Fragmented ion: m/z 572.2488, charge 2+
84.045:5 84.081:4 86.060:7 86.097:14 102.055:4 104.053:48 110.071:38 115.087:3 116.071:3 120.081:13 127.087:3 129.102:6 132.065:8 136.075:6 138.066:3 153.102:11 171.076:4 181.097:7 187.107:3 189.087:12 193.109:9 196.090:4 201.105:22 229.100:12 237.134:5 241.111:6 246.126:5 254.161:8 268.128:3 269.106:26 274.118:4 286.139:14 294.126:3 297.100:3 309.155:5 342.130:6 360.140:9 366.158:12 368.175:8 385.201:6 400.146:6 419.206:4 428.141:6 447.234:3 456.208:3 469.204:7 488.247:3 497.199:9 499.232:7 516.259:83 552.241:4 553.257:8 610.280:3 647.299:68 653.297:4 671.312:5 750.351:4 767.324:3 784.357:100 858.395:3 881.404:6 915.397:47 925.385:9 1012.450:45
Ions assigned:
* 104.053 = Imm-M
* 110.071 = Imm-H
* 116.071 = y1
* 201.105 = a2
* 229.100 = b2
* 241.111 = int MH-CO
* 254.161 = int PR
* 269.106 = int MH
* 342.130 = b3-H2O
* 360.140 = b3
* 366.158 = int PMH
* 385.201 = int MPR
* 400.146 = int MHM
* 419.206 = y3
* 469.204 = a4
* 497.199 = b4
* 499.232 = y4-NH3
* 516.259 = y4
* 647.299 = y5
* 750.351 = int PMHMPR
* 767.324 = y6-NH3
* 784.357 = y6
* 915.397 = y7
* 1012.450 = y8
Sequences that fit:
1. MPMHMPRM(ox)P, probability 0.99
Modifications: oxidation on M8; Source protein: Enamelin (ENAM, Q9NRM1); Organism: Homo sapiens; Observed mass: 1142.483 Da

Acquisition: The sample was obtained from Homo sapiens. Conditions of this sample: material: tooth enamel (archaeological remains). Take into account that no protease digestion was applied to these peptides. Recorded on Q Exactive.